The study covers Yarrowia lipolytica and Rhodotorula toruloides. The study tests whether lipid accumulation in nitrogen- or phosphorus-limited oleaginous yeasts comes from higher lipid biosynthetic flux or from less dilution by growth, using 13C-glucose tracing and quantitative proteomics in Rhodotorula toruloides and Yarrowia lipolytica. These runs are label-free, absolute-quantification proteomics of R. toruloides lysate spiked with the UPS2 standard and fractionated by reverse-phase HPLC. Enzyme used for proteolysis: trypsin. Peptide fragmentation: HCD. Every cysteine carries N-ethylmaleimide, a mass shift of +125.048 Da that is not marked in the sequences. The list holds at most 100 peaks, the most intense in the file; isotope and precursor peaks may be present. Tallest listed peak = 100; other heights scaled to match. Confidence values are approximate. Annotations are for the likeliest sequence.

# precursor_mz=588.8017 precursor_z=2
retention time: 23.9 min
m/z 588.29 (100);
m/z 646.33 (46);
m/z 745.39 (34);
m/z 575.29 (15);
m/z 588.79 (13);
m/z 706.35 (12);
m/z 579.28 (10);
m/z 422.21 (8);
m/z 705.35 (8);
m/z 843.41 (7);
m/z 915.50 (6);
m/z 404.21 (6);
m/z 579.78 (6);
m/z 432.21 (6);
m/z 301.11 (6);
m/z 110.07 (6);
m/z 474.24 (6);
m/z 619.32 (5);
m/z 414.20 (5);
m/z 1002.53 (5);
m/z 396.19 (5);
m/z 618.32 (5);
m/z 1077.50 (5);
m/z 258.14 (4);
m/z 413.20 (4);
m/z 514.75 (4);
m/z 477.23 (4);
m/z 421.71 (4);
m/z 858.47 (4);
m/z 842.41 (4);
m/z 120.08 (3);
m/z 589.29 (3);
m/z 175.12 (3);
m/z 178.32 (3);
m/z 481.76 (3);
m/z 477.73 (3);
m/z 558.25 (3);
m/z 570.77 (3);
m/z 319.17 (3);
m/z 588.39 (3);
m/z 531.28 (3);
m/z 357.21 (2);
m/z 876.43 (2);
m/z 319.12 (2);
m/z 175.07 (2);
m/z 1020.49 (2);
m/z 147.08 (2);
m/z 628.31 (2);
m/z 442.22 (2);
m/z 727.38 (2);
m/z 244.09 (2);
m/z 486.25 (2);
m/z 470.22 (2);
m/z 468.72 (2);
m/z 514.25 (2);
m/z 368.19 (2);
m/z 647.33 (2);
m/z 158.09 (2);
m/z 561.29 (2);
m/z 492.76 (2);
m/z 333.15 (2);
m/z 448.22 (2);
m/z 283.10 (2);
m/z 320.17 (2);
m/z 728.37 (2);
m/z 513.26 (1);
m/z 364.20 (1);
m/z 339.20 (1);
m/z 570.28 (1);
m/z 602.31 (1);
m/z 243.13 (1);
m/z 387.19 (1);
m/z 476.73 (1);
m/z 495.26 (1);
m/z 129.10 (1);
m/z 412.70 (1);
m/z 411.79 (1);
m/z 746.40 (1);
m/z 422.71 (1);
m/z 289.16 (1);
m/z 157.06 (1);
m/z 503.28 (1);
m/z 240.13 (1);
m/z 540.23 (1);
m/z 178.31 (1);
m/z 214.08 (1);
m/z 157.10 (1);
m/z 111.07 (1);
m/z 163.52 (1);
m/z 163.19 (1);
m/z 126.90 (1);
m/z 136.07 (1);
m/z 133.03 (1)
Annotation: 147.08 is a2, 157.06 is b2-H2O, 158.09 is y1-NH3, 175.07 is b2, 175.12 is y1, 240.13 is SGL-H2O internal, 244.09 is b3-H2O, 258.14 is SGL internal, 289.16 is y2, 301.11 is b4-H2O, 319.12 is b4, 357.21 is SGLV internal, 364.20 is y7-H2O²⁺, 404.21 is a5, 414.20 is b5-H2O, 432.21 is b5, 474.24 is y4, 492.76 is y10-H2O²⁺, 503.28 is a6, 513.26 is b6-H2O, 531.28 is b6, 575.29 is y5, 602.31 is b7, 628.31 is y6-H2O, 646.33 is y6, 647.33 is y6+i, 727.38 is y7-H2O, 728.37 is y7-NH3, 745.39 is y7, 746.40 is y7+i, 858.47 is y8, 915.50 is y9, 1002.53 is y10
Leading candidate: SSSGLVATANNR (confidence 99%)
Modified residues: none | Calculated monoisotopic mass: 1175.5895 Da | Mass error: -0.5 ppm | Intensity explained: 39% | Protein: BY PROTMAP: gi|472583864|gb|EMS21480.1| Ras GTPase-activating protein [Rhodosporidium toruloides NP11] gi|647403649|emb|CDR49740.1| RHTO0S31e00562g1_1 [Rhodosporidium toruloides] (FGENESH: predicted gene_16.47, A0A0K3CRN1) | Protein's organism: Rhodotorula toruloides | Observed mass: 1175.589 Da | Cleavage: one end was not made by the enzyme | Order taken from the database: A9-N10